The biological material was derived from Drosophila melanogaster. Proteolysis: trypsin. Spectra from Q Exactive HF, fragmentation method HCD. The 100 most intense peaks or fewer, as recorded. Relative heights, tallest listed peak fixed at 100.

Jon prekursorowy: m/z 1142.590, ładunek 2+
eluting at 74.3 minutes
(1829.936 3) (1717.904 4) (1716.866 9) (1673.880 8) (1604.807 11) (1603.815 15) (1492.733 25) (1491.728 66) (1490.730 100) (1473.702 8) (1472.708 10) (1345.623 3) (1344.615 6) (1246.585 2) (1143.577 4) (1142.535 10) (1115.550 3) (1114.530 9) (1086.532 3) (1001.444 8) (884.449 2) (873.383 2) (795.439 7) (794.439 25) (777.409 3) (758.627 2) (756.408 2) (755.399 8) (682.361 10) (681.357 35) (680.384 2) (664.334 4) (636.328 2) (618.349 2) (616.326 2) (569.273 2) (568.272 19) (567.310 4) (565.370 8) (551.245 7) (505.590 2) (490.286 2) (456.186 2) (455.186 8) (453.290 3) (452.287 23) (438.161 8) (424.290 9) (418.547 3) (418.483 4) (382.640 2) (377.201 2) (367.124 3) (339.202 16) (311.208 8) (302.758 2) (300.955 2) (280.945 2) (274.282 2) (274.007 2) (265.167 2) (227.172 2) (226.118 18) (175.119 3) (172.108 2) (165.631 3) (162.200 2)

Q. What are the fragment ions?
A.
- y3 +TEK, 377.201
- y4 +L, 490.286
- y5 +Q, 618.349
- y6 +H, 755.399
- y7 +E, 884.449
- y11, 1246.585
- y13 +PF, 1490.730
- y14 +I, 1603.815
- y15 +L, 1716.866
- b5, 455.186
- b6 +L, 568.272
- b7 +L, 681.357
- b8 +I, 794.439
- y13-H2O, 1472.708
- b4-NH3, 367.124
- b5-NH3, 438.161
- b6-NH3, 551.245
- b7-NH3, 664.334
- b8-NH3, 777.409
- int PGA, 226.118
- int PGAL, 339.202
- int PGALL, 452.287
- int PGALLI, 565.370
- int PGALL M+1, 453.290
- b5 M+1, 456.186
- b6 M+1, 569.273
- b7 M+1, 682.361
- y6 M+1, 756.408
- b8 M+1, 795.439
- y13-H2O M+1, 1473.702
- y13 M+1, 1491.728
- y13 M+2, 1492.733
- y14 M+1, 1604.807

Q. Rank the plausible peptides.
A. NDPGALLIPFSGAFEHQLTEK
Certainty: 0.99

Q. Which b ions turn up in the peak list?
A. b5, b6, b7 and b8.

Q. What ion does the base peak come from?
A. You are looking at y13 at m/z 1490.730, which corresponds to the last 13 residues (PFSGAFEHQLTEK), charge 1+.

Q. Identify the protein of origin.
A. Obg-like ATPase 1 (CG1354, Q8SWU7), residues 252 to 272 (shared; other genes: 2).

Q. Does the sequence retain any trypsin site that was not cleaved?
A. No site was missed.